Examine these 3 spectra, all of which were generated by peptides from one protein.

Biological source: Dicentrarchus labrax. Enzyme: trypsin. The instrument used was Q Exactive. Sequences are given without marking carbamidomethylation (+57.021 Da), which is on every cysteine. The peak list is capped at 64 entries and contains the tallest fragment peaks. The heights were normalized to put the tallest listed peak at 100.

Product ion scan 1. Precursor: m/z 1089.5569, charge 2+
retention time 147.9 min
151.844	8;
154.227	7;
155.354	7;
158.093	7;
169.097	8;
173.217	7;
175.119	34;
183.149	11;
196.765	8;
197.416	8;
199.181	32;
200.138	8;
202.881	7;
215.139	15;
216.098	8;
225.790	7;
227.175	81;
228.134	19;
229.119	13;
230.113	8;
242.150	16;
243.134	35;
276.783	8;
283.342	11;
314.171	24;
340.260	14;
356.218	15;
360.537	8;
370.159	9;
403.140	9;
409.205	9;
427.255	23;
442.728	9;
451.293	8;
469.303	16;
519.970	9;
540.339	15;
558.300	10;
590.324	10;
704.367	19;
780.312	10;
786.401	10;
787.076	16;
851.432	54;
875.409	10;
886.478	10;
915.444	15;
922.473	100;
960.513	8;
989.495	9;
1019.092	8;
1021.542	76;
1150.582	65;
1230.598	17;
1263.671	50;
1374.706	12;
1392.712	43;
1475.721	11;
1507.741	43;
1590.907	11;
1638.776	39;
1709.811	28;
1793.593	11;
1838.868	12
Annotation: {"175.12": "y1 +R", "590.32": "y5", "704.37": "y6 +N", "851.43": "y7 +F", "922.47": "y8 +A", "1021.54": "y9 +V", "1150.58": "y10 +E", "1263.67": "y11 +L", "1392.71": "y12 +E", "1507.74": "y13 +D", "1638.78": "y14 +M", "1709.81": "y15 +A", "1838.87": "y16 +E", "227.18": "b2 +LL", "340.26": "b3 +L", "469.30": "b4 +E", "540.34": "b5 +A", "786.40": "b7 +MD", "915.44": "b8 +E", "158.09": "y1-NH3", "1374.71": "y12-H2O", "451.29": "b4-H2O", "199.18": "a2", "215.14": "int. LE-CO", "216.10": "int. NT", "229.12": "int. EV", "243.13": "int. LE", "314.17": "int. LEA", "356.22": "int. LLE", "427.26": "int. LLEA"}
Candidate peptides:
1. LLLEAMDELEVAFNNTTVR | 99%

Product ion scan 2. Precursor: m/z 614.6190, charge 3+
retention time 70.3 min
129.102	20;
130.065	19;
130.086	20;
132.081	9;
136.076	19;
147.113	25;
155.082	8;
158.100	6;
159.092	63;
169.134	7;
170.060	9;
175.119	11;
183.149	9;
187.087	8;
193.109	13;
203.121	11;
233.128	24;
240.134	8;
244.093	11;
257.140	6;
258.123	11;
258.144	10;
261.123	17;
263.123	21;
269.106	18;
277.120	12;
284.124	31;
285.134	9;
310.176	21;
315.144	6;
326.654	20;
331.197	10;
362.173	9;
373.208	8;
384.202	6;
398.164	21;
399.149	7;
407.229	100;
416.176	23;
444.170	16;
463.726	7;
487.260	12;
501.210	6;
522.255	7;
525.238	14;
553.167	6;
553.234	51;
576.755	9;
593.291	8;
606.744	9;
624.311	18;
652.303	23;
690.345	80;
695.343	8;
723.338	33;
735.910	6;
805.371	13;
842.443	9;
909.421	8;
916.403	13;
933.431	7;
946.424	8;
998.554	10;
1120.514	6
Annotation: {"147.11": "y1 +K", "310.18": "y2 +Y", "407.23": "y3 +P", "522.26": "y4 +D", "593.29": "y5 +A", "690.35": "y6 +P", "805.37": "y7 +D", "933.43": "y8 +Q", "269.11": "b2 +HM", "416.18": "b3 +F", "553.23": "b4 +H", "277.12": "b4++", "652.30": "b5 +V", "326.65": "b5++", "723.34": "b6 +A", "362.17": "b6++", "909.42": "b7 +W", "576.76": "b9++ +QD", "129.10": "y1-H2O", "130.09": "y1-NH3", "916.40": "y8-NH3", "398.16": "b3-H2O", "525.24": "a4", "624.31": "a5", "695.34": "a6", "233.13": "int. PY-CO", "244.09": "int. QD", "257.14": "int. FH-CO", "258.12": "int. AW", "261.12": "int. PY", "284.12": "int. DPA", "285.13": "int. FH", "315.14": "int. WQ", "384.20": "int. FHV", "399.15": "int. DPAD", "501.21": "int. AWQD", "136.08": "Imm-Y", "159.09": "Imm-W"}
Candidate peptides:
1. HMFHVAWQDPADPYK | 99%

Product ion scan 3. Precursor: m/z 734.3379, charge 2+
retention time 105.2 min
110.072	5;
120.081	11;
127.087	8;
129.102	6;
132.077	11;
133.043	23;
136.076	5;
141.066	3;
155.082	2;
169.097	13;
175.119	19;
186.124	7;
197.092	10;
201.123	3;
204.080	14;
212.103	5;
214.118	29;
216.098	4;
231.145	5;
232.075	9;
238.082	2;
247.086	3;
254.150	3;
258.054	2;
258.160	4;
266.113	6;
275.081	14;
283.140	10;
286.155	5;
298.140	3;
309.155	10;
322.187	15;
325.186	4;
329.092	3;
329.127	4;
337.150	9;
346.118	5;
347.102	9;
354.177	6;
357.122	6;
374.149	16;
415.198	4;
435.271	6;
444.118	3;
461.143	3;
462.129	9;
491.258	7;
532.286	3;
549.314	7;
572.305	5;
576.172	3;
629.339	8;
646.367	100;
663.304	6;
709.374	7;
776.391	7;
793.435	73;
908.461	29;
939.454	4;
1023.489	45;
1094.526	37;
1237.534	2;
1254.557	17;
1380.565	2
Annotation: {"175.12": "y1 +R", "322.19": "y2 +F", "435.27": "y3 +L", "549.31": "y4 +N", "646.37": "y5 +P", "793.44": "y6 +F", "908.46": "y7 +D", "1023.49": "y8 +D", "1094.53": "y9 +A", "1254.56": "y10 +C", "214.12": "b2 +VN", "374.15": "b3 +C", "532.29": "y4-NH3", "629.34": "y5-NH3", "1237.53": "y10-NH3", "197.09": "b2-NH3", "357.12": "b3-NH3", "186.12": "a2", "204.08": "int. CA-CO", "212.10": "int. PN", "232.08": "int. CA", "247.09": "int. NC-CO", "275.08": "int. NC", "325.19": "int. PNL", "346.12": "int. NCA", "347.10": "int. CAD", "461.14": "int. NCAD", "462.13": "int. CADD", "120.08": "Imm-F", "133.04": "Imm-C(cam)"}
Candidate peptides:
1. VNCADDFPNLFR | 99%

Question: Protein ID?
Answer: acetyl-CoA carboxylase (acaca, A0A8C4HG19).